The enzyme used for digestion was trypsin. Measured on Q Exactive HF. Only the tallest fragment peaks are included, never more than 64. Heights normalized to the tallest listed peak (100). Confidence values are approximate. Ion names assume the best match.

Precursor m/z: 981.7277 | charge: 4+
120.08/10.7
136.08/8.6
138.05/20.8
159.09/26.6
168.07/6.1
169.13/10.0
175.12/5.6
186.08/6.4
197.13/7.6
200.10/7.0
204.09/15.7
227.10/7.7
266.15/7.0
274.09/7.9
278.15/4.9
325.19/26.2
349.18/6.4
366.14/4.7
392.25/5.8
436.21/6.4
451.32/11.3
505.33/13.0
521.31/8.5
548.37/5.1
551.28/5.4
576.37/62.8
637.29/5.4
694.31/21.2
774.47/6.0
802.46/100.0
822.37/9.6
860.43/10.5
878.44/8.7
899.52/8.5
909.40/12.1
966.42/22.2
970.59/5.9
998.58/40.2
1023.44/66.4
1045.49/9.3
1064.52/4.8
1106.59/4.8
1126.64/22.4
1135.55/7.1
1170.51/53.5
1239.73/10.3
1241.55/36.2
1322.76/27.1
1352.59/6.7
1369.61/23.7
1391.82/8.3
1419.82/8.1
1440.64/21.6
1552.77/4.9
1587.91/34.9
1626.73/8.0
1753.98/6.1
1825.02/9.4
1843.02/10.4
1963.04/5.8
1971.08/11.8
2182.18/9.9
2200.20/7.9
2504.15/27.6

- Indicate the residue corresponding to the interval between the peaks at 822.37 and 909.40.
  Peak-to-peak difference 87.03; matches serine (S), residue mass 87.03.

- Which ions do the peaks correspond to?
  175.12 is y1 | 349.18 is y3 | 436.21 is y4 | 637.29 is y6 | 694.31 is y7 | 822.37 is y8 | 909.40 is y9 | 966.42 is y10 | 1023.44 is y11 | 1170.51 is y12 | 1241.55 is y13 | 1369.61 is y14 | 1440.64 is y15 | 1626.73 is y16 | 2504.15 is y25 | 392.25 is b1 | 505.33 is b2 | 576.37 is b3 | 802.46 is b5 | 899.52 is b6 | 998.58 is b7 | 1126.64 is b8 | 1239.73 is b9 | 1352.59 is y14-NH3 | 1322.76 is b10-H3PO4 | 1419.82 is b11-H3PO4 | 1587.91 is b13-H3PO4 | 1843.02 is b16-H3PO4 | 1971.08 is b17-H3PO4 | 2200.20 is b19-H3PO4 | 548.37 is a3 | 774.47 is a5 | 970.59 is a7 | 169.13 is int. PV-CO | 197.13 is int. PV | 200.10 is int. AQ | 227.10 is int. PE | 266.15 is int. PPA | 325.19 is int. PVQ | 551.28 is int. PEPVQ | 120.08 is immonium F | 159.09 is immonium W

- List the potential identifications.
  (+304.21)-SLAPEPVQIT(+79.97)PPAPSAQQTWAQAFGGSQGNSSSSR
How sure: 98%

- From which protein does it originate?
  Bridge-like lipid transfer protein family member 3A (Bltp3a, A0A8I5ZTR4), residues 273 to 307.

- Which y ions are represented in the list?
  y1, y3, y4, y6, y7, y8, y9, y10, y11, y12, y13, y14, y15, y16 and y25.

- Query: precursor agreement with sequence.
  Calc. m/z 981.7276, error +0.1 ppm.

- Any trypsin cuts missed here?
  None present.